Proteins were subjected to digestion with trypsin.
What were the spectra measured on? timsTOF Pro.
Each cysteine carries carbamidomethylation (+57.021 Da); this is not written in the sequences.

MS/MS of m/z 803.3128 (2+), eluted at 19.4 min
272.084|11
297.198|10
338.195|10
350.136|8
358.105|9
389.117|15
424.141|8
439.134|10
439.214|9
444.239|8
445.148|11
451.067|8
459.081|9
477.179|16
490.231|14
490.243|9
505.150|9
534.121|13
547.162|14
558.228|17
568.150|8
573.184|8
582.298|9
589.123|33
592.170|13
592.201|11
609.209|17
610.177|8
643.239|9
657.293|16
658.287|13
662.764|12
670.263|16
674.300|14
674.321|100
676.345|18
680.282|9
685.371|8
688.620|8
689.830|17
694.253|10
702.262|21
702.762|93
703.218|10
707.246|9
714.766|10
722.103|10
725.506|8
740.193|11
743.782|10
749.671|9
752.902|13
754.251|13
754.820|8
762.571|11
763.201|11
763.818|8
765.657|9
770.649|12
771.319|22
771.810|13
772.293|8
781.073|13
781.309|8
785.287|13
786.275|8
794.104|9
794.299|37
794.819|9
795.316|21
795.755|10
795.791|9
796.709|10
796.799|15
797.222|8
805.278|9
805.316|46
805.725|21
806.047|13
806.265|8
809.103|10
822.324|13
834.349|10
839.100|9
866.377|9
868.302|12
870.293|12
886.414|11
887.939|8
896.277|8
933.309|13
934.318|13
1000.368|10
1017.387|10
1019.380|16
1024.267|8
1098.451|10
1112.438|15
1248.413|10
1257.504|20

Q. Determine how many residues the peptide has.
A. 13 amino acid residues.

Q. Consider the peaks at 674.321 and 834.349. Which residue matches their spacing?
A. That is a gap of 160.028, so it matches cysteine (C) with carbamidomethylation (residue mass 160.031).

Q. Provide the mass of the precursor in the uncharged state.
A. From (m/z − 1.00728) × 2 we get 1604.611 Da.

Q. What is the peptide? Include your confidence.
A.
- TTM(ox)GSDYCPSEWR [confident]

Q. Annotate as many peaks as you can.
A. 350.136 = b3, 490.243 = y3, 609.209 = b6, 657.293 = y5-NH3, 670.263 = y11-CH4SO++, 674.321 = y5, 702.262 = y11++, 743.782 = y12-H2O++, 771.319 = prec-CH4SO++, 772.293 = b7, 794.299 = prec-H2O++, 794.819 = prec-NH3++, 834.349 = y6, 868.302 = b8-CH4SO, 1112.438 = y8

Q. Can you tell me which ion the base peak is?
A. mz=674.321; ion=y5; description=the last 5 residues (PSEWR), charge 1+

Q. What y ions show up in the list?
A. y3, y5, y6, y8 and y11.